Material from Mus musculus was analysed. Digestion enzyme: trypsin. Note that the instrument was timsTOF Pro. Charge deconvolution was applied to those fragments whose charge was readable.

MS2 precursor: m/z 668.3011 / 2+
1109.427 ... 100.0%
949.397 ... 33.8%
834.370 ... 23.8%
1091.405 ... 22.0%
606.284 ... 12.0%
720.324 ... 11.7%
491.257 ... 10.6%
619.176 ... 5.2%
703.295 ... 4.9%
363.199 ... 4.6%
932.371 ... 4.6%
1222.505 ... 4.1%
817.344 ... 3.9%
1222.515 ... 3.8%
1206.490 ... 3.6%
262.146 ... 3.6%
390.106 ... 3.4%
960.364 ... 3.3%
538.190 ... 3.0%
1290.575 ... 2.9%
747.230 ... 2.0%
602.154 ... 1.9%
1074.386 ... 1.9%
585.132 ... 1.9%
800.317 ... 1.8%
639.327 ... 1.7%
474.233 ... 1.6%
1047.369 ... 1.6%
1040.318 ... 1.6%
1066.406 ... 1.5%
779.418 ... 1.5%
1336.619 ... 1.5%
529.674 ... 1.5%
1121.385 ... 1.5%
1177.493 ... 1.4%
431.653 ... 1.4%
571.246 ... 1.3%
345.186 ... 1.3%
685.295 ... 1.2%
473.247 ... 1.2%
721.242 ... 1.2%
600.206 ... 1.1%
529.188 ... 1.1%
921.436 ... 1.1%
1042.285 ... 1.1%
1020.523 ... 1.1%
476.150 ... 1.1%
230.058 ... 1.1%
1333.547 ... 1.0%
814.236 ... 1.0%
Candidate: LIC(cam)DNNDQTSR
Est. probability: 99%
Alternatives: none
Modifications: carbamidomethylation on C3
From protein: CUB and zona pellucida-like domain-containing protein 1 (Cuzd1, P70412)
Location: 501-511
Organism: Mus musculus
Explained peaks:
1109.427 ... 100.0% y9
949.397 ... 33.8% y8
834.370 ... 23.8% y7
1091.405 ... 22.0% unknown
606.284 ... 12.0% y5
720.324 ... 11.7% y6
491.257 ... 10.6% y4
619.176 ... 5.2% unknown
703.295 ... 4.9% y6-NH3
363.199 ... 4.6% y3
932.371 ... 4.6% y8-NH3
1222.505 ... 4.1% unknown
817.344 ... 3.9% y7-NH3
1222.515 ... 3.8% y10
1206.490 ... 3.6% unknown
262.146 ... 3.6% unknown
390.106 ... 3.4% int(C(cam)DN)
960.364 ... 3.3% unknown
538.190 ... 3.0% unknown
1290.575 ... 2.9% unknown
747.230 ... 2.0% unknown
602.154 ... 1.9% unknown
1074.386 ... 1.9% unknown
585.132 ... 1.9% unknown
800.317 ... 1.8% unknown
639.327 ... 1.7% unknown
474.233 ... 1.6% y4-NH3
1047.369 ... 1.6% unknown
1040.318 ... 1.6% unknown
1066.406 ... 1.5% unknown
779.418 ... 1.5% unknown
1336.619 ... 1.5% unknown
529.674 ... 1.5% unknown
1121.385 ... 1.5% unknown
1177.493 ... 1.4% unknown
431.653 ... 1.4% unknown
571.246 ... 1.3% unknown
345.186 ... 1.3% y3-H2O
685.295 ... 1.2% unknown
473.247 ... 1.2% y4-H2O
721.242 ... 1.2% unknown
600.206 ... 1.1% unknown
529.188 ... 1.1% unknown
921.436 ... 1.1% unknown
1042.285 ... 1.1% unknown
1020.523 ... 1.1% unknown
476.150 ... 1.1% unknown
230.058 ... 1.1% unknown
1333.547 ... 1.0% unknown
814.236 ... 1.0% unknown